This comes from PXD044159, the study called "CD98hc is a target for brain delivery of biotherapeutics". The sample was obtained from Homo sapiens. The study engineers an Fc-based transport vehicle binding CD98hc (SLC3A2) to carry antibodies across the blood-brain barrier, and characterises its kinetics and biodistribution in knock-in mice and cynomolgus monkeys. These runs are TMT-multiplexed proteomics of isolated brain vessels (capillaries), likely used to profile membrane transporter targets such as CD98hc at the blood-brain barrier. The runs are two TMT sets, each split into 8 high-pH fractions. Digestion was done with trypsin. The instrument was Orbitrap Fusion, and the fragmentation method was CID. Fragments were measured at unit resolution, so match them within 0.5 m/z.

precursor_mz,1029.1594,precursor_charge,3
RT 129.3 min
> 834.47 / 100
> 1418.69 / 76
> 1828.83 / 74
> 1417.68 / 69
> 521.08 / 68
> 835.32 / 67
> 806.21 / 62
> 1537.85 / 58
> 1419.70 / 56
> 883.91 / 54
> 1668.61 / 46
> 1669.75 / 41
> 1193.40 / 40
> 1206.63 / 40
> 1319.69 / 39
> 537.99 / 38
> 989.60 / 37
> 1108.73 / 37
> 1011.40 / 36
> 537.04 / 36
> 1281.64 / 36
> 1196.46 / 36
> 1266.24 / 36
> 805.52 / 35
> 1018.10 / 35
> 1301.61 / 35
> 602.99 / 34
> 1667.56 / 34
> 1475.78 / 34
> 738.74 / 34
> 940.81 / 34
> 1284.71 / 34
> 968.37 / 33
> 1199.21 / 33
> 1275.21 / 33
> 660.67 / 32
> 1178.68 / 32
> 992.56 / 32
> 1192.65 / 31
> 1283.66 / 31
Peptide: (+229.16)-Q(+0.98)IC(+57.02)PYGSGIIVGPDDSAVDMDEC(+57.02)K(+229.16) (more likely than not, 75%); else something else (less likely, 25%)
Measured neutral mass: 3084.456 Da
Annotated peaks: 738.74 = b_12^2; 806.21 = y_12^2; 834.47 = y_13^2; 883.91 = y_14^2; 940.81 = y_15^2; 1196.46 = y_8; 1206.63 = b_9; 1283.66 = y_9; 1301.61 = b_10-H2O; 1319.69 = b_10; 1418.69 = b_11; 1419.70 = b_11 iso1; 1475.78 = b_12; 1667.56 = y_13